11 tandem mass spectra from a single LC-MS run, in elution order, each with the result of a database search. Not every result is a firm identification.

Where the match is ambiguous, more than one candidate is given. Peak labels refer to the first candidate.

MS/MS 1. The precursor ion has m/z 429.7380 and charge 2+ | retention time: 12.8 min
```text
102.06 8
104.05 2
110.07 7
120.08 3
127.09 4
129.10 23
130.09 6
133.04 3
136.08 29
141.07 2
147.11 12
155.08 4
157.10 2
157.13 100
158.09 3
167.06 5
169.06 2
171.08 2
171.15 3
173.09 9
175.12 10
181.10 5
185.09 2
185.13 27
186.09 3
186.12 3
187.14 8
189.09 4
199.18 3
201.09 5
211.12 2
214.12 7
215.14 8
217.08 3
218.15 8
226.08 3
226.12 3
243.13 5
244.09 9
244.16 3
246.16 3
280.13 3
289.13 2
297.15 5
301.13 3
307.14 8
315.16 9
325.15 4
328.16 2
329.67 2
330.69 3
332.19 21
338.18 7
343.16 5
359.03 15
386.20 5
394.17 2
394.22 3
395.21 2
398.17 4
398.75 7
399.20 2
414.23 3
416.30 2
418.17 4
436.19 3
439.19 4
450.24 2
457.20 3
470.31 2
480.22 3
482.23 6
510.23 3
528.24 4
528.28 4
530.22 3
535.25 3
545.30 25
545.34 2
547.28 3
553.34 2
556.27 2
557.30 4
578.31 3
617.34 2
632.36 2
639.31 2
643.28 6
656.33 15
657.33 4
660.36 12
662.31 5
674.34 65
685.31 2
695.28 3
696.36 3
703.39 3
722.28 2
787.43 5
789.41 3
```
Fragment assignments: 102.06 (immonium E) | 129.10 (y1-18) | 130.09 (y1-17) | 147.11 (y1) | 157.13 (a2) | 158.09 (int(NA-28)) | 185.13 (b2) | 186.09 (int(NA)) | 186.12 (int(NV-28)) | 214.12 (int(NV)) | 215.14 (int(LE-28)) | 218.15 (y2) | 226.08 (int(EN-18)) | 243.13 (int(LE)) | 244.09 (int(EN)) | 315.16 (y3-17) | 325.15 (int(ENV-18)) | 328.16 (int(NVN)) | 332.19 (y3) | 343.16 (int(ENV)) | 394.22 (y7^2) | 399.20 (int(NVNA)) | 414.23 (y4-17) | 457.20 (int(ENVN)) | 528.28 (y5-17) | 545.30 (y5) | 656.33 (y6-18) | 674.34 (y6) | 787.43 (y7)
Matches: {"ALENVNAK": "95%"}
Mods: none | Molecular formula: C36H63N11O13 | Backbone bonds with an ion: 6 of 7 | Stretches of unproven order: N4-V5

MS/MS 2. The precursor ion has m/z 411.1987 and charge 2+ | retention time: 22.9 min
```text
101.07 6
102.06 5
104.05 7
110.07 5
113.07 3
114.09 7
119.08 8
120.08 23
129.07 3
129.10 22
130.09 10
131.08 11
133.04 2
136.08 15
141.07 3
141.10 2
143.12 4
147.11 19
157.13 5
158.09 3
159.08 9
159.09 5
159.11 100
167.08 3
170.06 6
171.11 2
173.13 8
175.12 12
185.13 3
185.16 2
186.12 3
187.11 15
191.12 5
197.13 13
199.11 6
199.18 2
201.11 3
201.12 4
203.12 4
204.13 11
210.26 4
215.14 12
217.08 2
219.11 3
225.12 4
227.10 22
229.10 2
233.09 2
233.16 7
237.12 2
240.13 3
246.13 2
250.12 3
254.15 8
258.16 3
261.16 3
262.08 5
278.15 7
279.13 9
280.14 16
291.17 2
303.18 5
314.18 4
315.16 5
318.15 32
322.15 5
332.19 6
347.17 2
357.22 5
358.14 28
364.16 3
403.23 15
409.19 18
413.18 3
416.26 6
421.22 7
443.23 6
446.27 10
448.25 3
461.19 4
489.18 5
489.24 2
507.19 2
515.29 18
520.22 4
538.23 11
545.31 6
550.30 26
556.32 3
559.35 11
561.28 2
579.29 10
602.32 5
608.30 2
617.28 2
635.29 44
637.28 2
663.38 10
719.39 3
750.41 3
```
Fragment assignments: no ion series assigned
Matches: unassigned
Several fragments fit a peptide of similar m/z: ASLFAQGK [z=2] - 147.11 (y1) | 159.08 (b2) | 204.13 (y2) | 332.19 (y3) | 403.23 (y4) | 550.30 (y5) | 663.38 (y6) | 750.41 (y7)

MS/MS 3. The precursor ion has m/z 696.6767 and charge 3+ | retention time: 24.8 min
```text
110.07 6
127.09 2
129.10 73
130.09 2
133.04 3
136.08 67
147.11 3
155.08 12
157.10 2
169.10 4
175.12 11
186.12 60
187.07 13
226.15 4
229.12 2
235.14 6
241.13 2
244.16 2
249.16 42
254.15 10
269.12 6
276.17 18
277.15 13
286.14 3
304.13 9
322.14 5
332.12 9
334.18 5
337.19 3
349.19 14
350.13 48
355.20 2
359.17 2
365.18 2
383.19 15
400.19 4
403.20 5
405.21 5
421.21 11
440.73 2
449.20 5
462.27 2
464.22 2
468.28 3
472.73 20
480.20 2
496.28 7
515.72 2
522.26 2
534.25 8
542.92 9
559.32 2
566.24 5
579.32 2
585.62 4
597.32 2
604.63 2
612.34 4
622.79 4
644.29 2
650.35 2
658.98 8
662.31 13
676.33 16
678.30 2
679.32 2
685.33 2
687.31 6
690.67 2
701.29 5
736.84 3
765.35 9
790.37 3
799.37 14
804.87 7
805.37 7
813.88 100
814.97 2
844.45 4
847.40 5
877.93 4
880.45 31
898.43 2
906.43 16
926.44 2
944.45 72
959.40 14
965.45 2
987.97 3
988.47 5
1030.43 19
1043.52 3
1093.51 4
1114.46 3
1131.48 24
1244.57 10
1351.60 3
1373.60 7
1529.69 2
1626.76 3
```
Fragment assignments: no ion series assigned
Matches: no confident match

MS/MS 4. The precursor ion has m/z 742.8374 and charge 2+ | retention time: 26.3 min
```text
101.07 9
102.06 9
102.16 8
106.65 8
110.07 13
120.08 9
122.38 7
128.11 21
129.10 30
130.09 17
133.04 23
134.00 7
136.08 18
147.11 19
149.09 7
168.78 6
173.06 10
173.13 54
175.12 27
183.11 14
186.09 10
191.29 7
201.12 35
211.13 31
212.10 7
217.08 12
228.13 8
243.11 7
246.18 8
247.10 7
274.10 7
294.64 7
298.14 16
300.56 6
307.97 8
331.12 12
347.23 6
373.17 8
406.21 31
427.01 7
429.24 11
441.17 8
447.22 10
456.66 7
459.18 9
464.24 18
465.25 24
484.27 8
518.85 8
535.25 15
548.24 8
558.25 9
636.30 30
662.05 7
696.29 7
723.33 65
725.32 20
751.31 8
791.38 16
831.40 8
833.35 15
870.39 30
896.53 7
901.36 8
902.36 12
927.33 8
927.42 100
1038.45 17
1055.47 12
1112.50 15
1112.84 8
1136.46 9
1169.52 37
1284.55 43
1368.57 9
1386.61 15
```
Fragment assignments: no ion series assigned
Matches: not identified

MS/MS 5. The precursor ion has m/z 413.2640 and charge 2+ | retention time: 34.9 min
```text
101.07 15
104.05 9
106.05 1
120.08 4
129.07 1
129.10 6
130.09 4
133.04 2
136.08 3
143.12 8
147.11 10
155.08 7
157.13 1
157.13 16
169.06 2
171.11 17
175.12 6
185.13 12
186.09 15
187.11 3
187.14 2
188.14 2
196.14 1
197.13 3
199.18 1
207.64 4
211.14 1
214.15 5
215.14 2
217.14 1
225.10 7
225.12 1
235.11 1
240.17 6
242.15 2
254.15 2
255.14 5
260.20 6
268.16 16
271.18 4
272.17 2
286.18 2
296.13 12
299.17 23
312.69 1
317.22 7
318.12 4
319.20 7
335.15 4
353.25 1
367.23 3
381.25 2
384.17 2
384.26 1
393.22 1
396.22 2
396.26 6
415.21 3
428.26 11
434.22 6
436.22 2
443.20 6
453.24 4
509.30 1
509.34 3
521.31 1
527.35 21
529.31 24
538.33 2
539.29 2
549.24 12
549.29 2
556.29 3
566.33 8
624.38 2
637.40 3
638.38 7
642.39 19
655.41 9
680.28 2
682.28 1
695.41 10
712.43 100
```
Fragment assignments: 129.10 (y1-18) | 130.09 (y1-17) | 147.11 (y1) | 211.14 (b2) | 242.15 (int(GAL)) | 260.20 (y2) | 436.22 (b5-17) | 453.24 (b5) | 538.33 (a6) | 566.33 (b6) | 695.41 (y7-17) | 712.43 (y7)
Matches: {"IPNGALLK": "60%", "something unlisted": "40%"}

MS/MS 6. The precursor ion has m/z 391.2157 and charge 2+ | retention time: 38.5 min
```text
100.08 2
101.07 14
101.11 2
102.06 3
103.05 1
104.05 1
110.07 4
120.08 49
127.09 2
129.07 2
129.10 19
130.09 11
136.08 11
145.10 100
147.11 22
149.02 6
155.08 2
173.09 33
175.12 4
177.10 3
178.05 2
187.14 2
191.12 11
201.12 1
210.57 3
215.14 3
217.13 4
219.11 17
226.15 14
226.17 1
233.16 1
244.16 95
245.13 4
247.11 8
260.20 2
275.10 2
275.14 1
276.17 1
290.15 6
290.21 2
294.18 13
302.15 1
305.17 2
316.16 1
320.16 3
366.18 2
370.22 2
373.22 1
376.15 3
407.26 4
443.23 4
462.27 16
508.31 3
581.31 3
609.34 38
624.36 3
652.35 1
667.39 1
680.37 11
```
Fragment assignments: no ion series assigned
Matches: none found

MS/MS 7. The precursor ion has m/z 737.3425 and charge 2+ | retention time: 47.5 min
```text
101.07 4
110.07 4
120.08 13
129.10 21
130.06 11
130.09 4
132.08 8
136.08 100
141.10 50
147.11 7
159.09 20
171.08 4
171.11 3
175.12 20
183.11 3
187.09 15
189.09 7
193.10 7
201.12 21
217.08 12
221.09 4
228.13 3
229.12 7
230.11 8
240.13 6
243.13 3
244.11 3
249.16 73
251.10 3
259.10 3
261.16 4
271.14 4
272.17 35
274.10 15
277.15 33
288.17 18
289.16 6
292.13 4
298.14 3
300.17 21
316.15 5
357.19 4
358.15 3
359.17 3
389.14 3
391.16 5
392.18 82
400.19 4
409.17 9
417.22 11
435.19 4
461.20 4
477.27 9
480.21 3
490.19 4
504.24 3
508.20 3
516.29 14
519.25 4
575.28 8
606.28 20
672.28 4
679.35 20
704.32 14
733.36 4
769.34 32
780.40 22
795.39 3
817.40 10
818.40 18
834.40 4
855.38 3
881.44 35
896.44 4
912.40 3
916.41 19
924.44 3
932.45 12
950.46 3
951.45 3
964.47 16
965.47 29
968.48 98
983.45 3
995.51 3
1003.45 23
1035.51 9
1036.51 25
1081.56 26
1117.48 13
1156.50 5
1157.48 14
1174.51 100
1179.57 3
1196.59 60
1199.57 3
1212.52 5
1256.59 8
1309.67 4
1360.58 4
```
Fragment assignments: no ion series assigned
Matches: none found

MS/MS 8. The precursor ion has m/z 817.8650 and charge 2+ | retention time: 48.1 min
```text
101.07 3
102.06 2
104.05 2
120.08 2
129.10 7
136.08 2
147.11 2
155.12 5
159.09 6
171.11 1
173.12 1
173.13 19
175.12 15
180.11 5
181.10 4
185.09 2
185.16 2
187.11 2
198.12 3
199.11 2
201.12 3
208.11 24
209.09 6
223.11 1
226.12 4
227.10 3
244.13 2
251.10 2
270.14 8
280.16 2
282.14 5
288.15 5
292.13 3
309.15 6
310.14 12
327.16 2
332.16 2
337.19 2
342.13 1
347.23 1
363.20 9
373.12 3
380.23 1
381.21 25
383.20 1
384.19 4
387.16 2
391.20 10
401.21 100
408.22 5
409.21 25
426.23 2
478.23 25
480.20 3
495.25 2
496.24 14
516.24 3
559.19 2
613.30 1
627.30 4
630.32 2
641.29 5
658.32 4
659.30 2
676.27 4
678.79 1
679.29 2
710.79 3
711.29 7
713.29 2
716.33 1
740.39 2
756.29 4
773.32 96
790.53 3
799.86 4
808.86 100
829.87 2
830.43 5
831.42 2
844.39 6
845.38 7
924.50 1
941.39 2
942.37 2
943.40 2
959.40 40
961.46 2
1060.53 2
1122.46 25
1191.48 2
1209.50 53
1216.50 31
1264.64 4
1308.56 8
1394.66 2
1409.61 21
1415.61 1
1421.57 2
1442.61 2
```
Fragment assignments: no ion series assigned
Matches: no confident match

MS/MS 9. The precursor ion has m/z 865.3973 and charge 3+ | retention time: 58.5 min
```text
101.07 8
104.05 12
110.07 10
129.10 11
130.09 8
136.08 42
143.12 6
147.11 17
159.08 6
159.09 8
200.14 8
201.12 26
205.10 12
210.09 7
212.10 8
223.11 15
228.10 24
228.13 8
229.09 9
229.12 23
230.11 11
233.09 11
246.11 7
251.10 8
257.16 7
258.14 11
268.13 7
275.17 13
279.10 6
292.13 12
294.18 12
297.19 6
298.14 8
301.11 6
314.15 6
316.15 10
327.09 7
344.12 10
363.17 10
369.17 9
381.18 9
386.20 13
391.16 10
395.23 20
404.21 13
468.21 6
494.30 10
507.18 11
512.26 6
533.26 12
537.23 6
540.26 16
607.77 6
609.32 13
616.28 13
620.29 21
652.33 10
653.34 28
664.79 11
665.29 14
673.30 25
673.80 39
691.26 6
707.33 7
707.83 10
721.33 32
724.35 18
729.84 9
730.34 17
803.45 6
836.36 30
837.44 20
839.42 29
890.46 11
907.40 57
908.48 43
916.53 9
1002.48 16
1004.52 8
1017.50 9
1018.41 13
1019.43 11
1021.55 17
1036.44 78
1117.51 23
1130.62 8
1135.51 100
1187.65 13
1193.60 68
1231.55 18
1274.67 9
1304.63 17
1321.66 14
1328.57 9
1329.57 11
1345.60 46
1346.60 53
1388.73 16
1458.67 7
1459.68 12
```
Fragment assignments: no ion series assigned
Matches: none found

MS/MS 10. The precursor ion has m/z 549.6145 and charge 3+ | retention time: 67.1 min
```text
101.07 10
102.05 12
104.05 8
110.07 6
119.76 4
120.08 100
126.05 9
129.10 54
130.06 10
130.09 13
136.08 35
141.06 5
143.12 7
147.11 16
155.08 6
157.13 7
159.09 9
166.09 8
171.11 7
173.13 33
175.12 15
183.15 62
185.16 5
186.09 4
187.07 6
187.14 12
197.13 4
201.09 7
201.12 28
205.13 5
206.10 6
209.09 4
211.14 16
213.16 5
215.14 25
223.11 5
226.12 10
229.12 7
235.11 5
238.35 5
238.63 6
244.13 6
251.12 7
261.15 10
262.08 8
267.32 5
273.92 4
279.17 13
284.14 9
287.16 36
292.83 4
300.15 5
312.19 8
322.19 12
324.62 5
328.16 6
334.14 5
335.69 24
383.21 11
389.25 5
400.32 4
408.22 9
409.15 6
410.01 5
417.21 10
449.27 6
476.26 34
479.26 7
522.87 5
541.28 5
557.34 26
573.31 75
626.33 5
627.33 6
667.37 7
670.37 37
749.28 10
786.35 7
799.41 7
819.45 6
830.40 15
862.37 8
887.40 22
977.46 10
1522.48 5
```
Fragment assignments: 102.05 (immonium E) | 120.08 (immonium F) | 159.09 (immonium W) | 175.12 (y1) | 238.63 (y4^2) | 287.16 (y5^2) | 300.15 (int(GEI)) | 335.69 (y6^2) | 476.26 (y4) | 573.31 (y5) | 670.37 (y6) | 830.40 (b7) | 977.46 (b8)
Matches: {"TKWGEIDFPPPFGR": "85%", "something unlisted": "15%"}
Mods: none | Molecular formula: C79H111N19O20 | Backbone bonds with an ion: 5 of 13 | Stretches of unproven order: T1-D7, P11-G13

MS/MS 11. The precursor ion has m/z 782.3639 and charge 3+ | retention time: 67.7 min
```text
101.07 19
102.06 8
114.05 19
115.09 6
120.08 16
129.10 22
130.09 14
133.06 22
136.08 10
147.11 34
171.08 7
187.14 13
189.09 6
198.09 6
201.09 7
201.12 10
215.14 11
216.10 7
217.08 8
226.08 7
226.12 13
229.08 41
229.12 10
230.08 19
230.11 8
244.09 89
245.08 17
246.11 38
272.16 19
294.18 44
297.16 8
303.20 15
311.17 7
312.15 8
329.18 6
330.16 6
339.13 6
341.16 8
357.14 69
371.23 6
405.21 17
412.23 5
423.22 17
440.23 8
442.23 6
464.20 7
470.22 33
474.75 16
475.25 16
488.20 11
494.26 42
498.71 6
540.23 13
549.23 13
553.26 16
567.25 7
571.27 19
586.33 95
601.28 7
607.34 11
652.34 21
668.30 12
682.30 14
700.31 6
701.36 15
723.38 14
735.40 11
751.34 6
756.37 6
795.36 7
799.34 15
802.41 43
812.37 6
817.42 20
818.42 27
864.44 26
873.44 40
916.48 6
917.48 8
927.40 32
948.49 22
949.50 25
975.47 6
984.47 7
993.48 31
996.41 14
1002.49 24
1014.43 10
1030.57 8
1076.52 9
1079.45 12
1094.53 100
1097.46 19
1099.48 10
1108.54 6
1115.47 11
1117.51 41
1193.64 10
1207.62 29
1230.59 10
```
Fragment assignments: 101.07 (immonium Q) | 102.06 (immonium E) | 129.10 (y1-18) | 130.09 (y1-17) | 147.11 (y1) | 230.08 (b2) | 303.20 (y3) | 312.15 (int(TLD-18)) | 330.16 (int(TLD)) | 341.16 (int(PWG)) | 440.23 (int(PWGV)) | 464.20 (b8^2) | 498.71 (b9-18^2) | 549.23 (b5-18) | 567.25 (b5) | 586.33 (y5) | 668.30 (b6) | 701.36 (y6) | 799.34 (b7) | 802.41 (y7) | 873.44 (y8) | 927.40 (b8) | 984.47 (y9-18) | 996.41 (b9-18) | 1002.49 (y9) | 1014.43 (b9) | 1097.46 (b10-18) | 1115.47 (b10) | 1117.51 (y10) | 1230.59 (y11)
Matches: {"DNISHTMQSTLDEATDPWGVK": "99%"}
Mods: none | Molecular formula: C99H153N27O37S | Backbone bonds with an ion: 15 of 20 | Stretches of unproven order: D1-N2, I3-H5, P17-W18, G19-V20

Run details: The sample originates from Actinia fragacea. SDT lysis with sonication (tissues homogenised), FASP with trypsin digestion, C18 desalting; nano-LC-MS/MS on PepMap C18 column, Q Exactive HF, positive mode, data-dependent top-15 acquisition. The sample: material: nematocysts; extract: SDT buffer protein extract, trypsin digest. The protease used was trypsin. Data were collected on Q Exactive HF.